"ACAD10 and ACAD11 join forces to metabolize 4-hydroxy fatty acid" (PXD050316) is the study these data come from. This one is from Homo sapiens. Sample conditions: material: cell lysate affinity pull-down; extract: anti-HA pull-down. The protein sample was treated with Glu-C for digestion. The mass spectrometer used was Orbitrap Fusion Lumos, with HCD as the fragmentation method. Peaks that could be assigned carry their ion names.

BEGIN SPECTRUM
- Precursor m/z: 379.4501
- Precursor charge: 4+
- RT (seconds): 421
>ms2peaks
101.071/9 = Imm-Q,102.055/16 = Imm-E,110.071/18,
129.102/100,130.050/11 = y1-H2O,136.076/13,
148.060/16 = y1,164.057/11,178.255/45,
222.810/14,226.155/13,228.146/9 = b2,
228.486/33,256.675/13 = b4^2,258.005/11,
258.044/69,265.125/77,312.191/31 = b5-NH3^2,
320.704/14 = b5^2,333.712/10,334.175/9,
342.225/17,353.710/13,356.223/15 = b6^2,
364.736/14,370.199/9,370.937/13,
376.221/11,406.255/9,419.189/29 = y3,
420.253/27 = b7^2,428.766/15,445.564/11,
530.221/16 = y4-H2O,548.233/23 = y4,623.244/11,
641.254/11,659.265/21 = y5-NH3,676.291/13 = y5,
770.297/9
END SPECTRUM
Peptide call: RAKRQAQQERDE
Probability correct: 99%
PTMs: none
Chemical formula: C59H103N25O22
Theoretical neutral mass: 1513.7710 Da
Precursor error: +0.2 ppm
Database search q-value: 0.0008
Protein match: Myosin-9 (MYH9, P35579)
Protein positions: 1694-1705
Species: Homo sapiens
Residues the ladder does not order: R1-A2, K3-R4, R10-D11